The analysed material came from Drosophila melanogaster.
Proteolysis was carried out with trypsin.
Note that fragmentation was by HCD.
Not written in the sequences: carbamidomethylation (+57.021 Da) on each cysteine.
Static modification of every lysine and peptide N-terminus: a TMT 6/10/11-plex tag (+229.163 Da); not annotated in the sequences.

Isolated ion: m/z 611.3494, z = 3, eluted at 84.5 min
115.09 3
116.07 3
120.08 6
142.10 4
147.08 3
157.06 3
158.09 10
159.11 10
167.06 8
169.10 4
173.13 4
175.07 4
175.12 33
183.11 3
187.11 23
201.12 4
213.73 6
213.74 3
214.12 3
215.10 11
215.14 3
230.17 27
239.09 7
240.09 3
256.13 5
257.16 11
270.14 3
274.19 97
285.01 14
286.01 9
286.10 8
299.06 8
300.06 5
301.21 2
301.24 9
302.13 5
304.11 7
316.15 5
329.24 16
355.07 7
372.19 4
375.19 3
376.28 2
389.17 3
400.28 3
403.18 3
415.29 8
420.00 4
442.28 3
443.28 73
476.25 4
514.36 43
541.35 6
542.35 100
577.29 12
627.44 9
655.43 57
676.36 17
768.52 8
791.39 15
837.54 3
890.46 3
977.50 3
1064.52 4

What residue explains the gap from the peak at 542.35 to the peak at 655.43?
Here the gap is 113.08, a match for leucine or isoleucine (L/I) with its residue mass of 113.08.

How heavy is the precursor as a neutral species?
Neutral mass: 1831.026 Da; formula: (m/z − 1.00728) × 3.

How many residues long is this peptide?
Length: 15 residues.

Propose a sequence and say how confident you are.
* VNVLISSVDVTSDVR (firm, 99%)

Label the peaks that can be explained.
y(1) 175.12, y(2) 274.19, y(4) 476.25, y(5) 577.29, y(6) 676.36, y(7) 791.39, y(8) 890.46, y(9) 977.50, y(10) 1064.52, b(1) 329.24, b(2) 443.28, b(3) 542.35, b(4) 655.43, b(5) 768.52, y(1)-NH3 158.09, y(2)-NH3 257.16, y(3)-NH3 372.19, b(6)-H2O 837.54, a(1) 301.24, a(2) 415.29, a(3) 514.36, a(4) 627.44, int. SS-CO 147.08, int. SS-H2O 157.06, int. SV-CO 159.11, int. SV-H2O 169.10, int. IS-CO 173.13, int. SS 175.07, int. IS-H2O 183.11, int. SV 187.11, int. IS 201.12, int. NV 214.12, int. VD 215.10, int. TSD-H2O 286.10, int. SVD 302.13, int. TSD 304.11, int. DVT 316.15, int. SSVD 389.17, int. DVTS 403.18, cleaved tag 230.17

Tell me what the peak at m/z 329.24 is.
At m/z 329.24 the ion is b(1), which denotes the first residue (V), charge 1+.

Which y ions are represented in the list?
y1, y2, y4, y5, y6, y7, y8, y9 and y10.

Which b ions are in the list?
b1, b2, b3, b4 and b5.